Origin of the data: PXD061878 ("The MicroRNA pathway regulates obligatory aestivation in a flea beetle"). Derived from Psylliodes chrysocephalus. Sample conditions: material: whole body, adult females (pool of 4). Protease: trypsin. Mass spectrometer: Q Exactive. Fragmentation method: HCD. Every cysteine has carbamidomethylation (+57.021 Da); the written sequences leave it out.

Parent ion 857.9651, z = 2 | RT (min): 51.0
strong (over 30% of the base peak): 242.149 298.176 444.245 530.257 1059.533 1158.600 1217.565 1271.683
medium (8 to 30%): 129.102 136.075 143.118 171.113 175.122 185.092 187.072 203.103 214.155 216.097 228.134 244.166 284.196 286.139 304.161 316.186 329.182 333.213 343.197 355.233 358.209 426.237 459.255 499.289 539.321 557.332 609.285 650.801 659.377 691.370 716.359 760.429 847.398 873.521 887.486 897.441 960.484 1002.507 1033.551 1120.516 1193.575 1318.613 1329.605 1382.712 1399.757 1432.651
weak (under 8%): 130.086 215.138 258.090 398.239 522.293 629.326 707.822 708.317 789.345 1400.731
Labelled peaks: y2 +PK (244.166) | y3 +N (358.209) | y4 +T (459.255) | y6 +TV (659.377) | y8 +DL (887.486) | y9 +D (1002.507) | y10 +G (1059.533) | y11 +V (1158.600) | y12 +I (1271.683) | b2 +TT (203.103) | b3 +I (316.186) | b4 +Q (444.245) | b5 +I (557.332) | y1-H2O (129.102) | y1-NH3 (130.086) | y13-NH3 (1382.712) | y13-H2O++ (691.370) | b2-H2O (185.092) | b3-H2O (298.176) | b4-H2O (426.237) | b5-H2O (539.321) | int. IQ-CO (214.155) | int. TI (215.138) | int. TN (216.097) | int. IQ (242.149) | int. TIQ (343.197) | int. IQI (355.233) | int. QIVG (398.239)
Putative IDs: {"TTIQIVGDDLTVTNPK": "99%"}
Monoisotopic mass: 1713.9149 Da | Explained intensity: 57% | Bond coverage: 11 of 15 | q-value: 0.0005 | Protein: Enolase (PSYICH_LOCUS12029, A0A9P0GK15) | Location: 378-393 | Species: Psylliodes chrysocephalus | Measured neutral mass: 1713.916 Da | Stretches of unproven order: D9-L10, T11-V12, P15-K16